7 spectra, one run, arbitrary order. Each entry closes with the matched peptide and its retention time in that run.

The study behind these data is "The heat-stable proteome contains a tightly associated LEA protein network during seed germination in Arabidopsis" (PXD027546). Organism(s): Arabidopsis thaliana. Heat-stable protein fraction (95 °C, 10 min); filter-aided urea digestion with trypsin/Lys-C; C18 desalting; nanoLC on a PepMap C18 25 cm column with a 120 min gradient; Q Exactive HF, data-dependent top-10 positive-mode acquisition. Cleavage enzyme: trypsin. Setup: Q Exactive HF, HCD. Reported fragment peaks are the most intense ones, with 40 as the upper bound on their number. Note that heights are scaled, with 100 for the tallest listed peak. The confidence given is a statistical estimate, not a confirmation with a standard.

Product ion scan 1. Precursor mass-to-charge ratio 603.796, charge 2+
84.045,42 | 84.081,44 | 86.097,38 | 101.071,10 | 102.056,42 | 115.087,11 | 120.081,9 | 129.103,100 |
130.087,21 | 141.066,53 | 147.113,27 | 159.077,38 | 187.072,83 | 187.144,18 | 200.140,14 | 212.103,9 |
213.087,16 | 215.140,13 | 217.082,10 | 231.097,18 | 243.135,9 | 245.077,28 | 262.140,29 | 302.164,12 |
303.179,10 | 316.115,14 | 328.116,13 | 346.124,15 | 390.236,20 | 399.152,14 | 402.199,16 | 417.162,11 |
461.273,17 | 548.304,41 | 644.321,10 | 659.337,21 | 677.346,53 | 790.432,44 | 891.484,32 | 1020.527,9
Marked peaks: y1 +K (147.113), y2 +D (262.140), y3 +K (390.236), y4 +A (461.273), y5 +S (548.304), y6 +E (677.346), y7 +L (790.432), y8 +T (891.484), y9 +E (1020.527), b2 +AD (187.072), b3 +E (316.115), b4 +T (417.162), y1-H2O (129.103), y1-NH3 (130.087), y6-H2O (659.337), b4-H2O (399.152), a2 (159.077), TL-CO internal (187.144), AK internal (200.140), ET-H2O internal (213.087), TL internal (215.140), ES internal (217.082), ET internal (231.097), LE internal (243.135), DE internal (245.077), DET-H2O internal (328.116), DET internal (346.124), SAKD internal (402.199), imm. E-H2O (84.045), imm. K-NH3 (84.081), imm. L/I (86.097), imm. E (102.056)
Hits: {"ADETLESAKDK": "99%"}
Retention time: 16.1 min

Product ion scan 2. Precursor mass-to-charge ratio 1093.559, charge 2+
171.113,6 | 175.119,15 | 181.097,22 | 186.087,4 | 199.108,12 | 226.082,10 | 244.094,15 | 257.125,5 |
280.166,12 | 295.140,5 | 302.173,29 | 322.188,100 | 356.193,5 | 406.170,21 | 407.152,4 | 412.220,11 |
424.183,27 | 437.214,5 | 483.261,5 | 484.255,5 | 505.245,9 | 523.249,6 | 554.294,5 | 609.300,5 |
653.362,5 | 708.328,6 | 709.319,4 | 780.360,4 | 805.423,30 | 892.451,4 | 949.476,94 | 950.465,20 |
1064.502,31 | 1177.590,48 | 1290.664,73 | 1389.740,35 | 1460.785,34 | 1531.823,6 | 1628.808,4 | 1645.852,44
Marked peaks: y1 +R (175.119), y2 +F (322.188), y3 +D (437.214), y5 +TA (609.300), y7 +PV (805.423), y8 +S (892.451), y9 +G (949.476), y10 +D (1064.502), y11 +L (1177.590), y12 +I (1290.664), y13 +V (1389.740), y14 +A (1460.785), y15 +A (1531.823), y16 +N (1645.852), b2 +EN (244.094), b2-H2O (226.082), b4-H2O (424.183), b5-H2O (523.249), b7-H2O (708.328), b7-NH3 (709.319), b8-NH3 (780.360), AV internal (171.113), PT-H2O internal (181.097), NA internal (186.087), PT internal (199.108), NAA internal (257.125), VNAA internal (356.193), NPTV internal (412.220), PTVNA internal (483.261), PTVNAA internal (554.294)
Hits: {"ENPTVNAAVILDGSPVTADFR": "99%"}
Retention time: 72.0 min

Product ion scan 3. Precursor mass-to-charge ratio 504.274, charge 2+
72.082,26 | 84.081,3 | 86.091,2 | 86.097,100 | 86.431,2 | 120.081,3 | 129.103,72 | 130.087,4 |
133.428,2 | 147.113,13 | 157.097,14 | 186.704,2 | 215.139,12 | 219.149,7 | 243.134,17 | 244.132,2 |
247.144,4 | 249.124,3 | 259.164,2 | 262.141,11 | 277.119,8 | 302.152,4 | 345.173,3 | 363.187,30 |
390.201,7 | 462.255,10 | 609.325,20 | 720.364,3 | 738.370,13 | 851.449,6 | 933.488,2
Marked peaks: y1 +K (147.113), y2 +D (262.141), y3 +T (363.187), y4 +V (462.255), y5 +F (609.325), y6 +E (738.370), y7 +I (851.449), b2 +GV (157.097), y1-NH3 (130.087), y2-H2O (244.132), y3-H2O (345.173), y6-H2O (720.364), y8-NH3 (933.488), a2 (129.103), IE-CO internal (215.139), FV-CO internal (219.149), IE internal (243.134), FV internal (247.144), EF-CO internal (249.124), EF internal (277.119), IEF internal (390.201), imm. V (72.082), imm. K-NH3 (84.081), imm. L/I (86.097), imm. F (120.081)
Hits: {"GVIEFVTDK": "99%"}
Retention time: 50.1 min

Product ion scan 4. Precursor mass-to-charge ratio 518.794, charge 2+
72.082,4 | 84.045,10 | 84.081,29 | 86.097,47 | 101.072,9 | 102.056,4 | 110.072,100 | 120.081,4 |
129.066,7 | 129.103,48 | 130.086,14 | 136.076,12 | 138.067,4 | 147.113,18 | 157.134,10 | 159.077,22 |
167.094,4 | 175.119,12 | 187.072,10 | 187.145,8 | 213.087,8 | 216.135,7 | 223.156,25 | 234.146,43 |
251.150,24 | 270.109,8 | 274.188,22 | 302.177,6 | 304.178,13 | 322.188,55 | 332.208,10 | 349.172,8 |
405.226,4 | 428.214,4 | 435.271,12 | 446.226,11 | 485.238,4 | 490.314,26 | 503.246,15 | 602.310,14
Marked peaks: y1 +K (147.113), y2 +S (234.146), y3 +D (349.172), y4 +P (446.226), y5 +G (503.246), y6 +V (602.310), b3 +ALH (322.188), b4 +I (435.271), y1-H2O (129.103), y1-NH3 (130.086), y2-H2O (216.135), y4-H2O (428.214), y5-H2O (485.238), b3-H2O (304.178), a2 (157.134), PD internal (213.087), LH-CO internal (223.156), LH internal (251.150), GPD internal (270.109), imm. V (72.082), imm. K-NH3 (84.081), imm. L/I (86.097), imm. H (110.072)
Hits: {"ALHIVGPDSK": "99%"}
Retention time: 28.4 min

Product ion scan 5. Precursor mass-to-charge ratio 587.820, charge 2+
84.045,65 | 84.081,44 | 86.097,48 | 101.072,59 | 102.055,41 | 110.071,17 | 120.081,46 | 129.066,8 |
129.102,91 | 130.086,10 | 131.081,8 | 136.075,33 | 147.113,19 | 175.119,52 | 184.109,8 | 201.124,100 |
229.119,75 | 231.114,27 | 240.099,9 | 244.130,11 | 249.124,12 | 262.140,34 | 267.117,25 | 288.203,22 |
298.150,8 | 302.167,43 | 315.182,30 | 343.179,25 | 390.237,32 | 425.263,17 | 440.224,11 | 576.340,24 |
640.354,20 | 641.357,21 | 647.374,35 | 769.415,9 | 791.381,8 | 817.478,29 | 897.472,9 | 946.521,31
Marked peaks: y1 +K (147.113), y2 +D (262.140), y3 +K (390.237), y5 +SV (576.340), y6 +A (647.374), y8 +GL (817.478), y9 +E (946.521), b2 +VE (229.119), y1-H2O (129.102), y1-NH3 (130.086), y2-H2O (244.130), y6-H2O²⁺ (315.182), a2 (201.124), imm. E-H2O (84.045), imm. K-NH3 (84.081), imm. L/I (86.097), imm. E (102.055)
Hits: {"VEEGLASVKDK": "99%"}
Retention time: 23.4 min

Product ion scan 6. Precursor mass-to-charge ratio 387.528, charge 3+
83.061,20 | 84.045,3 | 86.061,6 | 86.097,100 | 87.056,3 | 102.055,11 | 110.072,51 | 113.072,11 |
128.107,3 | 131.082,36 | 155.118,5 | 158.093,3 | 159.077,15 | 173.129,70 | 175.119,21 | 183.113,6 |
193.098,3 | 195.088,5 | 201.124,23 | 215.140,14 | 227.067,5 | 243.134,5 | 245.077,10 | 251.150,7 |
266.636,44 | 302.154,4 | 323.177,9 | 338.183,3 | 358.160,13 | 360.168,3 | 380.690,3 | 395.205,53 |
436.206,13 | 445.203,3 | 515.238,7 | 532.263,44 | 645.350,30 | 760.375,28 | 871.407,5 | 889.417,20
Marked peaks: y1 +R (175.119), y2 +Y (338.183), y3 +G (395.205), y4 +H (532.263), y4²⁺ (266.636), y5 +I (645.350), y5²⁺ (323.177), y6 +D (760.375), y6²⁺ (380.690), y7 +E (889.417), b2 +AS (159.077), y1-NH3 (158.093), y4-NH3 (515.238), y7-H2O (871.407), y7-H2O²⁺ (436.206), a2 (131.082), SL-CO internal (173.129), SL-H2O internal (183.113), HG internal (195.088), SL internal (201.124), LE-CO internal (215.140), ED-H2O internal (227.067), LE internal (243.134), ED internal (245.077), IH internal (251.150), LED internal (358.160), imm. E-H2O (84.045), imm. L/I (86.097), imm. E (102.055), imm. H (110.072)
Hits: {"ASLEDIHGYR": "99%"}
Retention time: 33.0 min

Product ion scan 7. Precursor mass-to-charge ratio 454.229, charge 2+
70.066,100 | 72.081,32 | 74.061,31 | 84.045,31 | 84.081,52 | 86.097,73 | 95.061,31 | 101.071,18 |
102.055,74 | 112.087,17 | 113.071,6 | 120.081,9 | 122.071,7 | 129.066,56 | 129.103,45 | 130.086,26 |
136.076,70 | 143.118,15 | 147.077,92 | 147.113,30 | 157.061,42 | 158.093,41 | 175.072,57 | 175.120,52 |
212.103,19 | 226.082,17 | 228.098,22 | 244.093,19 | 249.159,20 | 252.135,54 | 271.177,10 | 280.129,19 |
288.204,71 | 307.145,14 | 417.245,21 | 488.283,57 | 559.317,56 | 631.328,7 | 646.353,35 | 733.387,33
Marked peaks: y1 +R (175.120), y2 +I (288.204), y3 +E (417.245), y4 +A (488.283), y5 +A (559.317), y6 +S (646.353), y7 +S (733.387), b2 +SS (175.072), y1-NH3 (158.093), y2-NH3 (271.177), b2-H2O (157.061), b3-H2O (244.093), a2 (147.077), imm. E-H2O (84.045), imm. L/I (86.097), imm. E (102.055), imm. R-NH3 (112.087)
Hits: {"SSSSAAEIR": "99%"}
Retention time: 12.1 min